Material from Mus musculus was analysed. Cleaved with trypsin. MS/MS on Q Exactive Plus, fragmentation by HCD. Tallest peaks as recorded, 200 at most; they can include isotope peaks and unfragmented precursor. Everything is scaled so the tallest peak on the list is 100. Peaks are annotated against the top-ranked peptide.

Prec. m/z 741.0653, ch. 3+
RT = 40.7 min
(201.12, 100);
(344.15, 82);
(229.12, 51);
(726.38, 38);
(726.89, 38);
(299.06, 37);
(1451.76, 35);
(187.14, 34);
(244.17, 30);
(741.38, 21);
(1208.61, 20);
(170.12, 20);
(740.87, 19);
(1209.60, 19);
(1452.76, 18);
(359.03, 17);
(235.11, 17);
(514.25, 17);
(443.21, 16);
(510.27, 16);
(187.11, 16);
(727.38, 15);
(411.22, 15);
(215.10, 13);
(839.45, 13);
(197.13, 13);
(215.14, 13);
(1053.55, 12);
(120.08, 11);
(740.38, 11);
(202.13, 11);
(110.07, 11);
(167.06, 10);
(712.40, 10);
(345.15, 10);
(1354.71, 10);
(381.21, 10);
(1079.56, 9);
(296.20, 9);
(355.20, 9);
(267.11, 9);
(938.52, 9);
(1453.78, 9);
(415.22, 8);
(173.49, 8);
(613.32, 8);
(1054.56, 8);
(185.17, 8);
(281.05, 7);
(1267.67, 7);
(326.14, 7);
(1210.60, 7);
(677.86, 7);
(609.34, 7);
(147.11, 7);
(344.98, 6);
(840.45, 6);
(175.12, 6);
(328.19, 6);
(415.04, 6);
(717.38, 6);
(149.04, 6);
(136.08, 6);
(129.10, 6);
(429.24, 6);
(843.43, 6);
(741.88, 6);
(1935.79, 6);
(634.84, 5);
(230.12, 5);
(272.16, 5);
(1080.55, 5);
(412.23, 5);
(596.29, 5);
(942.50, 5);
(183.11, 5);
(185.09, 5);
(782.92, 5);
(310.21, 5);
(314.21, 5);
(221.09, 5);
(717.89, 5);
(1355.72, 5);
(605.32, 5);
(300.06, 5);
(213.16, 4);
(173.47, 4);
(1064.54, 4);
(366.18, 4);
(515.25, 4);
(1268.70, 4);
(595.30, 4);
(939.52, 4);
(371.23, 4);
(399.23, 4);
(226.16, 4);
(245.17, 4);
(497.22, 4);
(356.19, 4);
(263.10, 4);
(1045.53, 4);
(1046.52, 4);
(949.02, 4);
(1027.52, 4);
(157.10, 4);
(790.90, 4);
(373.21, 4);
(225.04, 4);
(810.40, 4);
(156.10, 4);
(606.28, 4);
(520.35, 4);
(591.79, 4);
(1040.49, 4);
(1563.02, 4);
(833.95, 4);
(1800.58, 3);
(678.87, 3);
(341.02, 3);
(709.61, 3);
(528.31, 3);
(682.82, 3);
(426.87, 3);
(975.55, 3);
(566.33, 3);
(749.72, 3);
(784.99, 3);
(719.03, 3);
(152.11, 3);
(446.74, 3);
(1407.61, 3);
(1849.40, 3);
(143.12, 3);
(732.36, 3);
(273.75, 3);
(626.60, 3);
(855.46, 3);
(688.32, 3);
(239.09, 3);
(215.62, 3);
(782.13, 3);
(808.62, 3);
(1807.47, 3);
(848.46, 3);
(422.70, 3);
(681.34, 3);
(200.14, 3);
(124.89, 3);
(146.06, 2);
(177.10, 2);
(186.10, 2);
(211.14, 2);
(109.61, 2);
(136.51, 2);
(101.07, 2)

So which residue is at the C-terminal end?
Lysine, written K.

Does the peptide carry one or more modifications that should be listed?
Yes, hydroxyisobutyrylation on K10.

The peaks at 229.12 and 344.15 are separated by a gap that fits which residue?
The gap amounts to 115.03; the matching residue is aspartate (D) at residue mass 115.03.

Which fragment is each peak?
110.07 [immonium H], 129.10 [y1-H2O], 147.11 [y1], 157.10 [int(PS-CO)], 185.09 [int(PS)], 185.17 [int(VI-CO)], 187.11 [y3(2+)], 187.14 [int(IT-CO)], 197.13 [int(IT-H2O)], 201.12 [a2], 202.13 [a2 isotope], 211.14 [int(IP)], 213.16 [int(VI)], 215.10 [int(DV)], 215.14 [int(IT)], 226.16 [y2-H2O], 229.12 [b2], 230.12 [b2 isotope], 244.17 [y2], 245.17 [y2 isotope], 267.11 [int(HE)], 296.20 [int(VIT-H2O)], 314.21 [int(VIT)], 326.14 [b3-H2O], 328.19 [int(LDV)], 344.15 [b3], 345.15 [b3 isotope], 355.20 [y3-H2O], 356.19 [y3-NH3], 373.21 [y3], 381.21 [int(PSK(hib)-H2O)], 399.23 [int(PSK(hib))], 411.22 [y7-H2O(2+)], 415.22 [a4], 429.24 [int(K(hib)DV)], 443.21 [b4], 497.22 [int(MVHE)], 510.27 [y4], 514.25 [int(PSK(hib)D)], 515.25 [int(PSK(hib)D) isotope], 528.31 [int(K(hib)DVV)], 609.34 [y5], 613.32 [int(PSK(hib)DV)], 677.86 [y11(2+)], 717.38 [y12-H2O(2+)], 717.89 [y12-H2O(2+) isotope], 726.38 [y12(2+)], 726.89 [y12(2+) isotope], 727.38 [y12(2+) 2nd isotope], 782.92 [y13(2+)], 839.45 [y7], 840.45 [y7 isotope], 938.52 [y8], 939.52 [y8 isotope], 1053.55 [y9], 1054.56 [y9 isotope], 1267.67 [y10], 1354.71 [y11], 1355.72 [y11 isotope], 1451.76 [y12], 1452.76 [y12 isotope], 1453.78 [y12 2nd isotope]

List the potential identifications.
DLDVITIPSK(hib)DVVMVHEPK
Match probability: 0.90

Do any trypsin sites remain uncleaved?
No.

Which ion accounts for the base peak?
m/z 201.12 is due to a2, that is, the first 2 residues (DL), charge 1+, minus CO.